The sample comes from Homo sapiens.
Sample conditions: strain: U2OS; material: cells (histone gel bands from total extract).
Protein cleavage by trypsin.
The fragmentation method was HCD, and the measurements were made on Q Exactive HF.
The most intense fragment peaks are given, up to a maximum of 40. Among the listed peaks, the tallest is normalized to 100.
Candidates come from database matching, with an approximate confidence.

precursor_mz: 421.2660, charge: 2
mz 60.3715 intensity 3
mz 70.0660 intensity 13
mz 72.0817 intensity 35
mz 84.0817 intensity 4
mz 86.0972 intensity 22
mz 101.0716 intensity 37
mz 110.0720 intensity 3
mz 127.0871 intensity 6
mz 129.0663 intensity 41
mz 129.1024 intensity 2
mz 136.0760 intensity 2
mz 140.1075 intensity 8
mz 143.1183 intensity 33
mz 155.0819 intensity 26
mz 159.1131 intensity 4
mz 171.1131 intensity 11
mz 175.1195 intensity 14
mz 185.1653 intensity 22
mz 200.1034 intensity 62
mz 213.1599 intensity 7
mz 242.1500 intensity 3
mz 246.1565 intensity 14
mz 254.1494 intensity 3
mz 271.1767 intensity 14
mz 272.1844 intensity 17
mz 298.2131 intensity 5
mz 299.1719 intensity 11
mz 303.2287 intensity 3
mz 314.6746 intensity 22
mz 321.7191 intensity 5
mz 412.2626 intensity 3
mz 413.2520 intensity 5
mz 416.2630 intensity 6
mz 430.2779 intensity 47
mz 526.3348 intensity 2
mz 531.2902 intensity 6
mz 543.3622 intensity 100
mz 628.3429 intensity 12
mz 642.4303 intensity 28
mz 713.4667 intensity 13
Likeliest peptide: GAAVIK[Propionyl]AR - 0.90
Calculated mass: 840.5181 Da
Taxon: Homo sapiens
Observed mass: 840.517 Da
Residues whose order the peaks leave open: G1-A2
Identified fragments: 175.12 (y1) | 246.16 (y2) | 430.28 (y3) | 543.36 (y4) | 272.18 (y4 2+) | 642.43 (y5) | 321.72 (y5 2+) | 713.47 (y6) | 129.07 (b2) | 200.10 (b3) | 299.17 (b4) | 413.25 (y3-NH3) | 526.33 (y4-NH3) | 101.07 (a2) | 271.18 (a4) | 143.12 (int. AV-CO) | 171.11 (int. AV) | 185.17 (int. VI-CO) | 213.16 (int. VI) | 242.15 (int. AAV) | 298.21 (int. IK[Propionyl]) | 72.08 (V immonium) | 86.10 (L/I immonium)